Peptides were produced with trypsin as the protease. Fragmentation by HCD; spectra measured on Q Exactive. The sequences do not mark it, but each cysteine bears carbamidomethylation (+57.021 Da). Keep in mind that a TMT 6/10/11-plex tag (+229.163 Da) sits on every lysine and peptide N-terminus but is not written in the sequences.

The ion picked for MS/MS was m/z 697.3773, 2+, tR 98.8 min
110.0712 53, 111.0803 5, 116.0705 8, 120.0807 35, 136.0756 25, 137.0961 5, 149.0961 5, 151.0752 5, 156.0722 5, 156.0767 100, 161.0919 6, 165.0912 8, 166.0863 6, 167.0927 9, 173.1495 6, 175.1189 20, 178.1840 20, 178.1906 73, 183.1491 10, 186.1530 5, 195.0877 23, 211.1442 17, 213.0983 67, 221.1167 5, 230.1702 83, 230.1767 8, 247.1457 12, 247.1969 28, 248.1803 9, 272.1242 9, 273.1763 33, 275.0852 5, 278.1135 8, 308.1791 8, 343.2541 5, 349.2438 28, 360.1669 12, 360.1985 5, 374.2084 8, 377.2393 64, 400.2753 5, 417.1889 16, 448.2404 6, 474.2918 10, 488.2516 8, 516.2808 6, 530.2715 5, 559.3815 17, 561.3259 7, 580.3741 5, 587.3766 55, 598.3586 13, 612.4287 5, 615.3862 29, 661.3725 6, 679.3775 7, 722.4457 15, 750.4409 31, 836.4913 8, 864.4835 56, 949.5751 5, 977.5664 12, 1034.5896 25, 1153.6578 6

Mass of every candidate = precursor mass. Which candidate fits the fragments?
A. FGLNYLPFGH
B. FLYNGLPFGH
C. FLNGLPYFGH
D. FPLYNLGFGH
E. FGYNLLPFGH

Answer: D
Match counts for b and y ions: 5 for A, 5 for B, 5 for C, 12 for D and 5 for E.

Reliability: confident, 99%
Matched peaks: H immonium at 110.0712, F immonium at 120.0807, Y immonium at 136.0756, y1 at 156.0767, int PL-CO at 183.1491, y2-H2O at 195.0877, int PL at 211.1442, y2 at 213.0983, cleaved tag at 230.1702, int YN at 278.1135, a1 at 349.2438, y3 at 360.1669, int PLY at 374.2084, b1 at 377.2393, y4 at 417.1889, b2 at 474.2918, int PLYN at 488.2516, y5 at 530.2715, a3 at 559.3815, b3 at 587.3766, a4 at 722.4457, b4 at 750.4409, a5 at 836.4913, b5 at 864.4835, a6 at 949.5751, b6 at 977.5664, b7 at 1034.5896